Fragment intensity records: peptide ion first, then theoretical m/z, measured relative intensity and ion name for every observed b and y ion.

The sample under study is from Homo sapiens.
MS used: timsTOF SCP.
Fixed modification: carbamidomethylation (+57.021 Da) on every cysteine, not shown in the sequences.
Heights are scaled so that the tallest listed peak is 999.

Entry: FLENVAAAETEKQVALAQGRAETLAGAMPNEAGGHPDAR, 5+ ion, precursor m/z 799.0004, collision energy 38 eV
mass=246.16, height=287 y2+
mass=261.16, height=203 b2+
mass=298.15, height=190 y5++
mass=355.17, height=464 y7++
mass=361.18, height=221 y3+
mass=390.20, height=354 b3+
mass=390.69, height=349 y8++
mass=458.24, height=729 y4+
mass=504.25, height=460 b4+
mass=512.23, height=203 y10++
mass=560.76, height=999 y11++
mass=595.29, height=274 y5+
mass=603.31, height=93 b5+
mass=626.28, height=380 y12++
mass=652.32, height=84 y6+
mass=652.33, height=455 b12++
mass=674.35, height=150 b6+
mass=690.31, height=243 y14++
mass=709.34, height=150 y7+
mass=725.83, height=296 y15++
mass=745.39, height=230 b7+
mass=780.37, height=274 y8+
mass=782.37, height=243 y16++
mass=801.41, height=93 b15++
mass=832.89, height=416 y17++
mass=857.95, height=225 b16++
mass=909.42, height=66 y9+
mass=1023.46, height=84 y10+
mass=1046.52, height=102 b10+
mass=1120.51, height=393 y11+
mass=1139.04, height=310 y23++

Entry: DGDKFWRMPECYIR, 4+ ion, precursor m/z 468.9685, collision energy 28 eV
mass=288.20, height=890 y2+
mass=416.18, height=862 b4+
mass=451.27, height=630 y3+
mass=453.22, height=999 b7++
mass=563.25, height=438 b5+
mass=611.30, height=766 y4+

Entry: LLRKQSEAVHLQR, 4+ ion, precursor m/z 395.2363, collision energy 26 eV
mass=277.16, height=823 y4++
mass=303.18, height=632 y2+
mass=362.22, height=367 y6++
mass=416.26, height=617 y3+
mass=426.74, height=617 y7++
mass=428.26, height=176 b7++
mass=553.32, height=999 y4+
mass=639.43, height=66 b5+
mass=652.39, height=338 y5+
mass=723.43, height=588 y6+
mass=852.47, height=264 y7+
mass=939.50, height=81 y8+
mass=1067.56, height=294 y9+

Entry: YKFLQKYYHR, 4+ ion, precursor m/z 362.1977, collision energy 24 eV
mass=312.18, height=999 y2+
mass=383.70, height=823 y5++
mass=439.23, height=526 b3+
mass=475.24, height=823 y3+
mass=638.30, height=904 y4+
mass=680.38, height=810 b5+
mass=766.40, height=554 y5+
mass=808.47, height=635 b6+

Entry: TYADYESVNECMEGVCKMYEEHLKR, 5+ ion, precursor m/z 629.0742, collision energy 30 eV
mass=265.12, height=529 b2+
mass=277.18, height=869 y4++
mass=303.21, height=569 y2+
mass=336.16, height=460 b3+
mass=406.22, height=999 y6++
mass=451.18, height=979 b4+
mass=487.76, height=559 y7++
mass=553.36, height=549 y4+
mass=697.34, height=799 y10++
mass=746.87, height=699 y11++
mass=775.38, height=619 y12++
mass=811.44, height=659 y6+
mass=830.32, height=90 b7+
mass=839.91, height=639 y13++

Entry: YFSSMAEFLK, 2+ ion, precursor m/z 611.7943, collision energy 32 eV
mass=260.20, height=100 y2+
mass=311.14, height=999 b2+
mass=398.17, height=233 b3+
mass=407.27, height=295 y3+
mass=485.20, height=95 b4+
mass=536.31, height=446 y4+
mass=607.34, height=218 y5+
mass=738.39, height=236 y6+
mass=825.42, height=200 y7+
mass=912.45, height=553 y8+
mass=1059.52, height=49 y9+

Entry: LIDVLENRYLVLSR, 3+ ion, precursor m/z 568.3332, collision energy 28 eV
mass=227.18, height=204 b2+
mass=262.15, height=319 y2+
mass=342.20, height=510 b3+
mass=375.24, height=196 y3+
mass=441.27, height=497 b4+
mass=453.78, height=327 y7++
mass=474.30, height=94 y4+
mass=510.80, height=540 y8++
mass=554.35, height=85 b5+
mass=575.32, height=293 y9++
mass=587.39, height=140 y5+
mass=631.86, height=480 y10++
mass=681.40, height=527 y11++
mass=738.91, height=999 y12++
mass=750.45, height=106 y6+
mass=795.45, height=183 y13++

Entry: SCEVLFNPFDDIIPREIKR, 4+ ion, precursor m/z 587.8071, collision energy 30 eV
mass=248.07, height=606 b2+
mass=377.11, height=477 b3+
mass=399.75, height=535 y6++
mass=416.30, height=297 y3+
mass=456.29, height=322 y7++
mass=476.18, height=451 b4+
mass=512.83, height=516 y8++
mass=545.34, height=361 y4+
mass=570.35, height=535 y9++
mass=589.27, height=64 b5+
mass=627.86, height=599 y10++
mass=701.40, height=999 y11++
mass=736.33, height=122 b6+
mass=749.92, height=825 y12++
mass=798.49, height=393 y6+
mass=806.94, height=503 y13++
mass=850.38, height=219 b7+
mass=880.48, height=335 y14++

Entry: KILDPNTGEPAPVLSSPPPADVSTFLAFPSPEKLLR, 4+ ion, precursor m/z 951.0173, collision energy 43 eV
mass=378.24, height=608 y6++
mass=470.28, height=999 y8++
mass=470.30, height=290 b4+
mass=484.76, height=413 b9++
mass=533.28, height=268 b10++
mass=579.34, height=485 y10++
mass=617.33, height=326 b12++
mass=666.86, height=514 b13++
mass=723.40, height=319 b14++
mass=782.44, height=261 b7+
mass=839.46, height=304 b8+
mass=939.56, height=442 y8+
mass=968.50, height=290 b9+
mass=1157.67, height=275 y10+

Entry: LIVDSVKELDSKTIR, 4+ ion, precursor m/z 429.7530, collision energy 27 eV
mass=389.25, height=999 y3+
mass=545.32, height=752 y9++
mass=604.38, height=366 y5+
mass=695.88, height=415 y12++
mass=745.41, height=415 y13++
mass=832.49, height=504 y7+
mass=961.53, height=534 y8+